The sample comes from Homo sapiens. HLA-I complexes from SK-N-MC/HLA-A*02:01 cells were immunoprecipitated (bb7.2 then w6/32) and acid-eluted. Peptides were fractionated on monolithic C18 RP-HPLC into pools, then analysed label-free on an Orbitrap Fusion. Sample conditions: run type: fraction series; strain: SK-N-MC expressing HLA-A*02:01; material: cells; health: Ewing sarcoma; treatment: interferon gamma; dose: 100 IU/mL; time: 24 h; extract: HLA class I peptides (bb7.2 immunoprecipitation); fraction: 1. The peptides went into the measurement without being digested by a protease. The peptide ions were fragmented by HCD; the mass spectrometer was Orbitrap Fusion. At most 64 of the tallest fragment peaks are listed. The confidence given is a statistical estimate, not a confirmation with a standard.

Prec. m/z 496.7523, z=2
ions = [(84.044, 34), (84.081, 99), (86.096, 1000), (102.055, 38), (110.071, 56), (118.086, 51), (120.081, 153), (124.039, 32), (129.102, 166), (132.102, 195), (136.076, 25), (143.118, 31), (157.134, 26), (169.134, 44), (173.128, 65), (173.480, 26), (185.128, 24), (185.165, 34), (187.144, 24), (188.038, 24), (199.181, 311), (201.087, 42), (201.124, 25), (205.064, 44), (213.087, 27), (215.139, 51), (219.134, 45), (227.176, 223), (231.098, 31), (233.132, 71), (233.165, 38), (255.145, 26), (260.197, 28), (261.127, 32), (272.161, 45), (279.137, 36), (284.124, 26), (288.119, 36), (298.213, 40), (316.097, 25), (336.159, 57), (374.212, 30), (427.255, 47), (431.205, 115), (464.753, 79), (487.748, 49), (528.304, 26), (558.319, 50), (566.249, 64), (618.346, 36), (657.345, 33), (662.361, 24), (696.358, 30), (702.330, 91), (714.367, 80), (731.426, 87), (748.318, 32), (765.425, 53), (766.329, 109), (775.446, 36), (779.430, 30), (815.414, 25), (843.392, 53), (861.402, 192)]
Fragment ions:
ion	m/z
y(1) +L	132.102
y(2) +M(ox)	279.137
y(3) +G	336.159
y(5) +TE	566.249
y(7) +AE	766.329
b(2) +IL	227.176
b(3) +A	298.213
b(4) +E	427.255
b(5) +T	528.304
b(6) +E	657.345
b(7) +G	714.367
b(8) +M(ox)	861.402
y(2)-CH4SO	215.139
y(2)-H2O	261.127
y(3)-CH4SO	272.161
y(7)-CH4SO	702.330
y(7)-H2O	748.318
y(8)-CH4SO	815.414
b(7)-H2O	696.358
b(8)-H2O	843.392
a(2)	199.181
prec-CH4SO++	464.753
prec-H2O++	487.748
LA-CO internal	157.134
LA internal	185.128
AE internal	201.087
GM(ox) internal	205.064
ET-H2O internal	213.087
ET internal	231.098
TEG internal	288.119
Imm-E-H2O	84.044
Imm-L/I	86.096
Imm-E	102.055
Sequences that fit:
1) ILAETEGM(ox)L	99%
Modifications: oxidation on M8; Chemical formula: C42H73N9O16S; Theoretical neutral mass: 991.4896 Da; Error: +0.5 ppm; Share of listed intensity explained: 67%; Backbone bonds with an ion: 7 of 8; Organism: Homo sapiens; Observed mass: 991.490 Da; Order not shown by the fragments: none